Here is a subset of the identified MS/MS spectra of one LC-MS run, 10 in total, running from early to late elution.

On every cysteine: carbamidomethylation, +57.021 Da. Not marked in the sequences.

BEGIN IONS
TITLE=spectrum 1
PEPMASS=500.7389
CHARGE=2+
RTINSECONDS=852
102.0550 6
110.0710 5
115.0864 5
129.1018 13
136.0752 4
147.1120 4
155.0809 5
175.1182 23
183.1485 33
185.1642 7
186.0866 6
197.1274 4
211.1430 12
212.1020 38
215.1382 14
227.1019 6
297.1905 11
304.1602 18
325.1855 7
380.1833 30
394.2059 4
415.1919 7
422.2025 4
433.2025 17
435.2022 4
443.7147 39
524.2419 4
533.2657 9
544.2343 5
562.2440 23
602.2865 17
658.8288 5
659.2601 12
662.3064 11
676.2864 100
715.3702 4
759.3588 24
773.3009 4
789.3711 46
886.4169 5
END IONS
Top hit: GGPLNEEER (prob. 99%)
Assigned peaks:
* 676.2864 = y5
* 789.3711 = y6
* 443.7147 = y7^2
* 212.1020 = b3
* 183.1485 = int. PL-CO
* 175.1182 = y1
* 562.2440 = y4
* 304.1602 = y2
* 433.2025 = y3
* 211.1430 = int. PL
* 659.2601 = y5-NH3
* 297.1905 = a4
* 415.1919 = y3-H2O
* 325.1855 = b4
* 102.0550 = imm(E)
* 886.4169 = y7
* 544.2343 = y4-H2O
* 155.0809 = int. GP
* 435.2022 = y7-NH3^2
* 422.2025 = b5-NH3

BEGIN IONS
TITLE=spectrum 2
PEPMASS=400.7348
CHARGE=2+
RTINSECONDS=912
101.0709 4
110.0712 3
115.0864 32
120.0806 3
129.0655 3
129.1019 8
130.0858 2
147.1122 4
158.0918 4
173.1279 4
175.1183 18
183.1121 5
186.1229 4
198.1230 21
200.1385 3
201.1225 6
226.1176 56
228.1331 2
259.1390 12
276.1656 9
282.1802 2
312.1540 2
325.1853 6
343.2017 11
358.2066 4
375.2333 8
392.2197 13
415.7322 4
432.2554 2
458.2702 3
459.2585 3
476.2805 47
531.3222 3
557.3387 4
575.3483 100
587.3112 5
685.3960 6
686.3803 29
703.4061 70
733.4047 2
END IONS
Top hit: PQVTVTR (prob. 99%)
Assigned peaks:
* 575.3483 = y5
* 703.4061 = y6
* 226.1176 = b2
* 476.2805 = y4
* 686.3803 = y6-NH3
* 198.1230 = a2
* 175.1183 = y1
* 392.2197 = p-NH3^2
* 259.1390 = y2-NH3
* 343.2017 = y6-H2O^2
* 276.1656 = y2
* 375.2333 = y3
* 325.1853 = b3
* 685.3960 = y6-H2O
* 201.1225 = int. VT
* 183.1121 = int. VT-H2O
* 158.0918 = y1-NH3
* 557.3387 = y5-H2O
* 101.0709 = imm(Q)
* 173.1279 = int. VT-CO
* 358.2066 = y3-NH3
* 200.1385 = int. QV-CO
* 459.2585 = y4-NH3
* 458.2702 = y4-H2O
* 228.1331 = int. QV

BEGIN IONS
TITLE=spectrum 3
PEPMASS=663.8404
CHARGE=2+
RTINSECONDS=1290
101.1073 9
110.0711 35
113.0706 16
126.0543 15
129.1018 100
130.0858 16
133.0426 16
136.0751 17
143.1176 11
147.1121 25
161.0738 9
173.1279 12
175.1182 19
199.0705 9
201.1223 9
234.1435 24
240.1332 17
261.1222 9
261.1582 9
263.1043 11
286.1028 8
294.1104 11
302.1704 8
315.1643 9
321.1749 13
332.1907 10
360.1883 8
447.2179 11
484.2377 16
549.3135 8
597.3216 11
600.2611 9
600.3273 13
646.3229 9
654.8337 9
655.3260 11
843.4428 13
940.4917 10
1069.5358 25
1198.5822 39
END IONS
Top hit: KEETELLYSSK (prob. 99%)
Assigned peaks:
* 129.1018 = y1-H2O
* 1198.5822 = y10
* 147.1121 = y1
* 1069.5358 = y9
* 234.1435 = y2
* 136.0751 = imm(Y)
* 240.1332 = b2-H2O
* 130.0858 = y1-NH3
* 484.2377 = y4
* 843.4428 = b7
* 321.1749 = y3
* 655.3260 = p-NH3^2
* 597.3216 = y5
* 940.4917 = y8
* 101.1073 = a1
* 654.8337 = p-H2O^2

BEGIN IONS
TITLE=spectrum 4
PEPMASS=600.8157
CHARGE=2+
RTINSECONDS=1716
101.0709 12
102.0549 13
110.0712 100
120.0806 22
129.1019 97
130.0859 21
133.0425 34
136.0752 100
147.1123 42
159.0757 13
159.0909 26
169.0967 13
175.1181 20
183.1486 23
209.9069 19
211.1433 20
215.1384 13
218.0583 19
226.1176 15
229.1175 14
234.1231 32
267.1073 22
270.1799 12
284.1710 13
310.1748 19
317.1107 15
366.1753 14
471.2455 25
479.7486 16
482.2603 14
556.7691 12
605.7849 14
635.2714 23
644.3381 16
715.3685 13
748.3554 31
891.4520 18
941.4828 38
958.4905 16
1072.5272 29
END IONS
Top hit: KGFDSAITAYK (prob. 85%)
Assigned peaks:
* 136.0752 = imm(Y)
* 129.1019 = y1-H2O
* 147.1123 = y1
* 1072.5272 = y10
* 120.0806 = imm(F)
* 130.0859 = y1-NH3
* 310.1748 = y2
* 891.4520 = b9
* 482.2603 = y4
* 169.0967 = b2-NH3

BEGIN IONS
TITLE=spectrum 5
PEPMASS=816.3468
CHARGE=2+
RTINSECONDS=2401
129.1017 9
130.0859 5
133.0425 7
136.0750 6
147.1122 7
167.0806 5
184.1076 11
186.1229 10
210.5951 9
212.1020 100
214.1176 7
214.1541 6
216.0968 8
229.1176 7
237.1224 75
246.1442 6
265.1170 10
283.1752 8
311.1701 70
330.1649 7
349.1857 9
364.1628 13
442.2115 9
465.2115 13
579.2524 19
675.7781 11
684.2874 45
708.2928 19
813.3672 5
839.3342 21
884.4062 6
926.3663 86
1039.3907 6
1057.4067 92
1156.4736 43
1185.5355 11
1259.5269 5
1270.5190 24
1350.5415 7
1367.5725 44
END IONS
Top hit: TYPNVMSM[Oxidation]E[Methyl]NAGCK (prob. 85%)
Assigned peaks:
* 212.1020 = int. PN
* 1057.4067 = y9
* 926.3663 = y8
* 237.1224 = a2
* 311.1701 = int. PNV
* 684.2874 = y12^2
* 1367.5725 = y12
* 1156.4736 = y10
* 1270.5190 = y11
* 839.3342 = y7
* 364.1628 = y3
* 675.7781 = y12-NH3^2
* 184.1076 = int. PN-CO
* 265.1170 = b2
* 186.1229 = int. NV-CO
* 129.1017 = y1-H2O
* 442.2115 = int. PNVM
* 147.1122 = y1
* 214.1176 = int. NV
* 1350.5415 = y12-NH3
* 133.0425 = imm(C(cam))
* 136.0750 = imm(Y)
* 1039.3907 = y9-H2O
* 130.0859 = y1-NH3

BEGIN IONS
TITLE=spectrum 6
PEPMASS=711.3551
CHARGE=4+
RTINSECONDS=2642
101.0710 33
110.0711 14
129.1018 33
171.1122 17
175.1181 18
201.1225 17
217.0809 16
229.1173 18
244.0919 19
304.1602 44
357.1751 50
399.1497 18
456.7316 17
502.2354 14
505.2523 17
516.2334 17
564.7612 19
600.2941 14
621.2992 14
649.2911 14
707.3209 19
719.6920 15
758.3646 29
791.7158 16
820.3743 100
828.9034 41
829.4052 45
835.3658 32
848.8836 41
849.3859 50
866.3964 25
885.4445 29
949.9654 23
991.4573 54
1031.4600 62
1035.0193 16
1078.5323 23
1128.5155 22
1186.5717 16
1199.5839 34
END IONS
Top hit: LDQISESGLEIAQ[Deamidated]EKPESKPEIDER via the M+1 peak (prob. 90%)
Assigned peaks:
* 357.1751 = b3
* 829.4052 = y14^2 isotope
* 304.1602 = y2
* 828.9034 = y14^2
* 1199.5839 = y10
* 101.0710 = imm(Q)
* 885.4445 = y15^2
* 758.3646 = y6
* 949.9654 = y16^2
* 1078.5323 = y19^2
* 175.1181 = y1
* 229.1173 = b2
* 201.1225 = a2
* 1186.5717 = y21^2
* 1035.0193 = y18^2
* 600.2941 = y10^2

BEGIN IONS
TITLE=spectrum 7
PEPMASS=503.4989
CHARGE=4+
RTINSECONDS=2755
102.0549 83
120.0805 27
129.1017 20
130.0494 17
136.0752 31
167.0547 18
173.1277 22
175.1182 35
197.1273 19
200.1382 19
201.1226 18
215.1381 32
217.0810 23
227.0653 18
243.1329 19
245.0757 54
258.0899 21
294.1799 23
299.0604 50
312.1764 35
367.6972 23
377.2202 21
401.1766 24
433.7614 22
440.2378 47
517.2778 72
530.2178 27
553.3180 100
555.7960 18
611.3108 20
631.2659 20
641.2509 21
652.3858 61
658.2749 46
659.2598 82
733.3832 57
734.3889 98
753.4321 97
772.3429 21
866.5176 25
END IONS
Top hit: ERN[Deamidated]EELEDELTVLQHR (prob. 95%)
Assigned peaks:
* 553.3180 = y4
* 753.4321 = y6
* 102.0549 = a1
* 659.2598 = b5
* 652.3858 = y5
* 245.0757 = int. N[Deamidated]E
* 440.2378 = y3
* 312.1764 = y2
* 175.1182 = y1
* 215.1381 = int. LT
* 530.2178 = b4
* 866.5176 = y7
* 401.1766 = b3
* 217.0810 = int. N[Deamidated]E-CO
* 173.1277 = int. TV-CO
* 433.7614 = y7^2
* 772.3429 = b6
* 641.2509 = b5-H2O
* 377.2202 = y6^2
* 631.2659 = a5
* 611.3108 = y10-H2O^2
* 197.1273 = int. LT-H2O
* 243.1329 = int. EL
* 201.1226 = int. TV
* 555.7960 = y9^2
* 227.0653 = int. N[Deamidated]E-H2O

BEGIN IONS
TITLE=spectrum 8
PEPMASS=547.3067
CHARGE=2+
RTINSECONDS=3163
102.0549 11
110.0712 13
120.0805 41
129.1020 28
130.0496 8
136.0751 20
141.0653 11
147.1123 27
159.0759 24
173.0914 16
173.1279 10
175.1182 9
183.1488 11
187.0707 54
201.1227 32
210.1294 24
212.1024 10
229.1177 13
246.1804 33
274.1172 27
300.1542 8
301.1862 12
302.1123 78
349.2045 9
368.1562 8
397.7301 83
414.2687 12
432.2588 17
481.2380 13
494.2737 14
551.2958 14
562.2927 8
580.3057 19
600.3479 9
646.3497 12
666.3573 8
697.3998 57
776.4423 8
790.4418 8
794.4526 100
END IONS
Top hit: GELPPWLGPK (prob. 99%)
Assigned peaks:
* 794.4526 = y7
* 397.7301 = y7^2
* 697.3998 = y6
* 187.0707 = b2
* 129.1020 = y1-H2O
* 147.1123 = y1
* 159.0759 = a2
* 551.2958 = int. PPWLG
* 494.2737 = int. LPPW
* 301.1862 = y3
* 414.2687 = y4
* 102.0549 = imm(E)
* 600.3479 = y5
* 349.2045 = y6^2
* 300.1542 = b3

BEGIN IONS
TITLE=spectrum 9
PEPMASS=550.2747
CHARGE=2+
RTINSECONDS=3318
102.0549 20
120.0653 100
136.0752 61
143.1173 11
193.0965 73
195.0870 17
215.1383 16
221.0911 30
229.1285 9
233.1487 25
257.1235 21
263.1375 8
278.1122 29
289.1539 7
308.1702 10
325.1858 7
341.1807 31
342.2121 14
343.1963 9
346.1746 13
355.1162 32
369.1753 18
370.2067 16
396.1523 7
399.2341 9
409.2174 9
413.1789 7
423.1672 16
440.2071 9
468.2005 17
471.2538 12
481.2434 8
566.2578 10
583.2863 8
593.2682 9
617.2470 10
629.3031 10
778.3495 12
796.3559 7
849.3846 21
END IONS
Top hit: GYGYGLGAGALT (prob. 90%)
Assigned peaks:
* 120.0653 = y1
* 193.0965 = a2
* 136.0752 = imm(Y)
* 221.0911 = b2
* 278.1122 = b3
* 233.1487 = y2
* 257.1235 = int. GAGA
* 849.3846 = b10-H2O
* 102.0549 = y1-H2O
* 215.1383 = y2-H2O
* 423.1672 = b4-H2O
* 471.2538 = y6-H2O
* 778.3495 = b9-H2O
* 343.1963 = y4-H2O
* 593.2682 = b6-H2O
* 796.3559 = b9

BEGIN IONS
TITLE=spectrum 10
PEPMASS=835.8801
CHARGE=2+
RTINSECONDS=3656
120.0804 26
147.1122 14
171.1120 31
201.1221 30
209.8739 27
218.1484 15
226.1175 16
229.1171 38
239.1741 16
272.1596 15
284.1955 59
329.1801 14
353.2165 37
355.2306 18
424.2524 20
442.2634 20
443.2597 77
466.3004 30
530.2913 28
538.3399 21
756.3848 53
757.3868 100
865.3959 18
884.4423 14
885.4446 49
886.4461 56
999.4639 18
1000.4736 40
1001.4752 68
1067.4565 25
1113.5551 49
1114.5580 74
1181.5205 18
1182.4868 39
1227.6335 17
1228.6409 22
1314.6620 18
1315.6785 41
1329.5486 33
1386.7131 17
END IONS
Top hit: IDIFDSDGNGEVDFK (prob. 90%)
Assigned peaks:
* 1182.4868 = y11
* 229.1171 = b2
* 1329.5486 = y12
* 201.1221 = a2
* 120.0804 = imm(F)
* 1067.4565 = y10
* 865.3959 = y8
* 147.1122 = y1

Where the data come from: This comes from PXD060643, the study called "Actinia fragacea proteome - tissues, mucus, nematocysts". Derived from Actinia fragacea. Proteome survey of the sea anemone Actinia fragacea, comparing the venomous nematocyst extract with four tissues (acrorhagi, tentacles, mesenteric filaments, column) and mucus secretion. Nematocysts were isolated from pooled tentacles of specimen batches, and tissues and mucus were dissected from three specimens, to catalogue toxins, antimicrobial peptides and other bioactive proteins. Sample details: extract: SDT buffer protein extract, trypsin digest. Enzyme used for proteolysis: trypsin. Instrument | Q Exactive HF.